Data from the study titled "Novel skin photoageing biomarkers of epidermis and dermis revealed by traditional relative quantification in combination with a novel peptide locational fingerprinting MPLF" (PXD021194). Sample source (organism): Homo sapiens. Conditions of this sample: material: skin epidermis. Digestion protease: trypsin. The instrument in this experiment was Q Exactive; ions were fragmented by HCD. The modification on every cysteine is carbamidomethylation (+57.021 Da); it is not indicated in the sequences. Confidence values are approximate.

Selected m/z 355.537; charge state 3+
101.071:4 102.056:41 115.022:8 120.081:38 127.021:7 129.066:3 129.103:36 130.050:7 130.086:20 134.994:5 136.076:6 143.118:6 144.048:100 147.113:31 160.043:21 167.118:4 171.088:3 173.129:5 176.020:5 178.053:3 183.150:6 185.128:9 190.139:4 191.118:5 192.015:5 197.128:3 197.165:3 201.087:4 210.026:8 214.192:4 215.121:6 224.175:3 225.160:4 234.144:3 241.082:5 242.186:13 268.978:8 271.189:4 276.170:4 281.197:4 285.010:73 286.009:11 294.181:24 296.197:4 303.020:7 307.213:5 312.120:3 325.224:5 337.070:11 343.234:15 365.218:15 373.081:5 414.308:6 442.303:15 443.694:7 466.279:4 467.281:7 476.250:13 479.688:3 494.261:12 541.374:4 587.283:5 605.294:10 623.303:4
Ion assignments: immonium E = 102.056 | immonium F = 120.081 | y1-H2O = 129.103 | y1-NH3 = 130.086 | y1 = 147.113 | a2 = 214.192 | b2-H2O = 224.175 | b2-NH3 = 225.160 | b2 = 242.186 | y2-H2O = 276.170 | y2 = 294.181 | b3-H2O = 325.224 | b3 = 343.234 | y3 = 365.218 | a4 = 414.308 | b4 = 442.303 | y4-H2O = 476.250 | y4 = 494.261 | y5-H2O = 605.294 | y5 = 623.303
Ranking:
- KLTVEEAFK | 0.99
Elemental formula: C49H81N11O15
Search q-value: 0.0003
Stretches of unproven order: K1-L2